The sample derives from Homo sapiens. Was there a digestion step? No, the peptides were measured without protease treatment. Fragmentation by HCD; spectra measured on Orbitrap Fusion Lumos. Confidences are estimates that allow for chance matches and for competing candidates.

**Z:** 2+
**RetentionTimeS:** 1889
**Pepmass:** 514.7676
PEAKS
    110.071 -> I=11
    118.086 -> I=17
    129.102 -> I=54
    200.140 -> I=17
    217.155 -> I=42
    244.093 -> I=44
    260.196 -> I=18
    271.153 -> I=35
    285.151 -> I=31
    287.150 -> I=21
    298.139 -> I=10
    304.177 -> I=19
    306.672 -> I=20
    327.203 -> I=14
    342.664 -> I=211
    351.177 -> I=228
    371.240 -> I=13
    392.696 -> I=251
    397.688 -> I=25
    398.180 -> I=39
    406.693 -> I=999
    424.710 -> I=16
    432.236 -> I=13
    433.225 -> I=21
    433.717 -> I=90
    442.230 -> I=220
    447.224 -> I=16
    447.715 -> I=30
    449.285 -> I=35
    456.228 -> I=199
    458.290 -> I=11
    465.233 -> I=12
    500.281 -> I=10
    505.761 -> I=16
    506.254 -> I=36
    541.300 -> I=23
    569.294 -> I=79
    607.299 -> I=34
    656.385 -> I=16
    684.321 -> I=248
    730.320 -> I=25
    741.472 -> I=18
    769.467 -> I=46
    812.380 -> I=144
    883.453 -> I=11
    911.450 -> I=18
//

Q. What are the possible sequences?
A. FRAGHDQVV
How sure: 99%

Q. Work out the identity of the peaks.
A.
* 118.09 = y1
* 217.16 = y2
* 304.18 = b2
* 432.24 = b4
* 569.29 = b5
* 285.15 = b5^2
* 684.32 = b6
* 342.66 = b6^2
* 812.38 = b7
* 406.69 = b7^2
* 911.45 = b8
* 456.23 = b8^2
* 327.20 = y3-H2O
* 442.23 = y4-H2O
* 287.15 = b2-NH3
* 397.69 = b7-H2O^2
* 398.18 = b7-NH3^2
* 447.22 = b8-H2O^2
* 447.72 = b8-NH3^2
* 541.30 = a5
* 883.45 = a8
* 505.76 = p-H2O^2
* 506.25 = p-NH3^2
* 244.09 = int(DQ)
* 110.07 = immonium H

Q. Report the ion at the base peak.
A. That's b7^2 at m/z 406.693, in other words the first 7 residues (FRAGHDQ), charge 2+.